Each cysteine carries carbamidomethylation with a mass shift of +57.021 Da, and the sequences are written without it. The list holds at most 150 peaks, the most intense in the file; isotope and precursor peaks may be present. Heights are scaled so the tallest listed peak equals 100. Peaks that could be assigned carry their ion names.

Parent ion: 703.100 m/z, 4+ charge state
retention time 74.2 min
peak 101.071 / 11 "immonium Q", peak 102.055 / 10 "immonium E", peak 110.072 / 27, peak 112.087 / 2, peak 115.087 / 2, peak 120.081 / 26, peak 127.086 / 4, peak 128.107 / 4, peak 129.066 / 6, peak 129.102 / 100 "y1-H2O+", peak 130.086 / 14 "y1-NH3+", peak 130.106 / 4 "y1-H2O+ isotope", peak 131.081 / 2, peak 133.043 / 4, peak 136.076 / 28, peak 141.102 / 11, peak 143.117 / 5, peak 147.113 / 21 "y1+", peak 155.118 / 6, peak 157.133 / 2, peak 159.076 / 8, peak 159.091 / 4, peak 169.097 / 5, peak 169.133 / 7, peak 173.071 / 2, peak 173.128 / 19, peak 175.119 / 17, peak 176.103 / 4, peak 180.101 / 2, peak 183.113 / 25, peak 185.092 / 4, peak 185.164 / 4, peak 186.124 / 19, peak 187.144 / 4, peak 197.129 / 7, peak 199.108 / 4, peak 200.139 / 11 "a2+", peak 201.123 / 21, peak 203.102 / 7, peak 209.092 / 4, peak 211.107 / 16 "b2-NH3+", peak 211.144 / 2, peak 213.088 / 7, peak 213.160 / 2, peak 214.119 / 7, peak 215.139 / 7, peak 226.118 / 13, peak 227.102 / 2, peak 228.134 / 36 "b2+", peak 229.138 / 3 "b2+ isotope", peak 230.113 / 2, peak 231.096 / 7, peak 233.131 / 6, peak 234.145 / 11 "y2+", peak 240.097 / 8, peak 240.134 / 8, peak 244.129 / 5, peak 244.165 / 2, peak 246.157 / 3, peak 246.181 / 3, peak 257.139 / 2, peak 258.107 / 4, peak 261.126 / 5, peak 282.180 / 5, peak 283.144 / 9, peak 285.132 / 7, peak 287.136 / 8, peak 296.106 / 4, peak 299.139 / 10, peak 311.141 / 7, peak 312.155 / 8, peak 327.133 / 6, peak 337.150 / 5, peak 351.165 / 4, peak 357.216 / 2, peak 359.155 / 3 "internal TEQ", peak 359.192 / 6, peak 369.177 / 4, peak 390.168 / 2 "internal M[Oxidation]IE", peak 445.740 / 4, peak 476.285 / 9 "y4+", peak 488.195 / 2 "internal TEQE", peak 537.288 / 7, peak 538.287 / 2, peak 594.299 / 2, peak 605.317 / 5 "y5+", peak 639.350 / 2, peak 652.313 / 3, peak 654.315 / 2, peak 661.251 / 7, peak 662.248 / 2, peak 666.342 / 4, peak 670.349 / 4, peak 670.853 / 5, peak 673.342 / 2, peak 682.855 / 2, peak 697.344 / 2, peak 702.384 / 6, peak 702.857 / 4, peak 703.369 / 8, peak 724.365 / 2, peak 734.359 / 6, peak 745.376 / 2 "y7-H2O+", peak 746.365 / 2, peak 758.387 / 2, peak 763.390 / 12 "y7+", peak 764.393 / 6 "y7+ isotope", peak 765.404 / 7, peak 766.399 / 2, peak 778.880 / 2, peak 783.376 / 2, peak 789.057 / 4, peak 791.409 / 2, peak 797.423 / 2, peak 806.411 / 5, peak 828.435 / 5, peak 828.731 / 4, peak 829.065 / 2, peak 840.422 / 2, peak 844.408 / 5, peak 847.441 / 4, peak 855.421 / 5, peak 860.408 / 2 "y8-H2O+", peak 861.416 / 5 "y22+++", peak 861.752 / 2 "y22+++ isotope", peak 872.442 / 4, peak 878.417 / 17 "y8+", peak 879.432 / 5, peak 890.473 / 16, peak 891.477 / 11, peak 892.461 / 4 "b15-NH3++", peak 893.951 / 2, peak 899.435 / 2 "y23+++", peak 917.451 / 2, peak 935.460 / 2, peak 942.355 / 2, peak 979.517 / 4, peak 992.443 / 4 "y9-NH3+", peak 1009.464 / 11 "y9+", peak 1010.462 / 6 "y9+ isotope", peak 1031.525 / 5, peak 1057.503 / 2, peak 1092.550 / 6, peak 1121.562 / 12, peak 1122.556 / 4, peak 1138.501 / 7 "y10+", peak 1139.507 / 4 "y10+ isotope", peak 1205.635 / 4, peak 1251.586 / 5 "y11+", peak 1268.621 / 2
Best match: LNVTEQEKIDKLM[Oxidation]IEMDGTENKSK, 0.90
Modifications: oxidation on M13
Chemical formula: C117H201N31O44S2
Monoisotopic mass: 2808.3885 Da
Bonds covered: 11 of 23
Protein match: Alpha-enolase (ENO1, P06733)
Position in protein: 82-105
Neutral mass: 2808.371 Da

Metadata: organism=Homo sapiens. Experimental condition: material: primary fibroblasts; treatment: interleukin 1-beta; extract: cytoplasmic fraction; method: Q Exactive, data-dependent, label-free. The enzyme used for digestion was trypsin. Precursor fragmentation: HCD.